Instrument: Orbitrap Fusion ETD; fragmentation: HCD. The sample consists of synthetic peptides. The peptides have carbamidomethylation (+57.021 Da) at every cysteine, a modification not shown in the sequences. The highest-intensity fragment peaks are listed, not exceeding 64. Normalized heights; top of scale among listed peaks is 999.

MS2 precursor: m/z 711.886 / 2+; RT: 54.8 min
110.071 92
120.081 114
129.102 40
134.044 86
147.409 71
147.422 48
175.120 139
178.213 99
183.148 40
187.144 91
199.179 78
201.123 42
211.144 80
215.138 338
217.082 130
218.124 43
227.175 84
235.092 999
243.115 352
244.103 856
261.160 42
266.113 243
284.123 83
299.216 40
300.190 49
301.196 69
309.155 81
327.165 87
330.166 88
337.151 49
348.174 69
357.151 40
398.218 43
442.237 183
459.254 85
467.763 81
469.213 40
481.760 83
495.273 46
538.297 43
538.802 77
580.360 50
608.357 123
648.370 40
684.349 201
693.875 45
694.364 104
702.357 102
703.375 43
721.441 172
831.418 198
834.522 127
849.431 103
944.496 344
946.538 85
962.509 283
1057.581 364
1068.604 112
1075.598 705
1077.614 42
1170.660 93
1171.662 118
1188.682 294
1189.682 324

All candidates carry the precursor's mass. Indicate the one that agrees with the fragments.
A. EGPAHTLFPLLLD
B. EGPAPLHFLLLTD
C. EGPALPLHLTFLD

Answer: B

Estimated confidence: 0.99
Peaks accounted for:
* 235.09 = y2
* 1075.60 = b10
* 1057.58 = b10-H2O
* 944.50 = b9-H2O
* 215.14 = internal LT
* 1189.68 = b11 iso1
* 1188.68 = b11
* 962.51 = b9
* 266.11 = b3-H2O
* 684.35 = b7-H2O
* 831.42 = b8-H2O
* 721.44 = internal PLHFLL
* 217.08 = y2-H2O
* 608.36 = internal PLHFL
* 1171.66 = b11-H2O iso1
* 120.08 = Imm-F
* 1068.60 = y9
* 849.43 = b8
* 702.36 = b7
* 1170.66 = b11-H2O
* 110.07 = Imm-H
* 187.14 = internal LT-CO
* 330.17 = y3-H2O
* 134.04 = y1
* 227.18 = internal LL
* 481.76 = b9^2
* 284.12 = b3
* 211.14 = internal PL
* 199.18 = internal LL-CO
* 348.17 = y3
* 337.15 = b4-H2O
* 495.27 = internal PLHF
* 538.30 = b10^2
* 703.38 = prec-NH3^2
* 398.22 = internal LHF
* 261.16 = internal FL
* 183.15 = internal PL-CO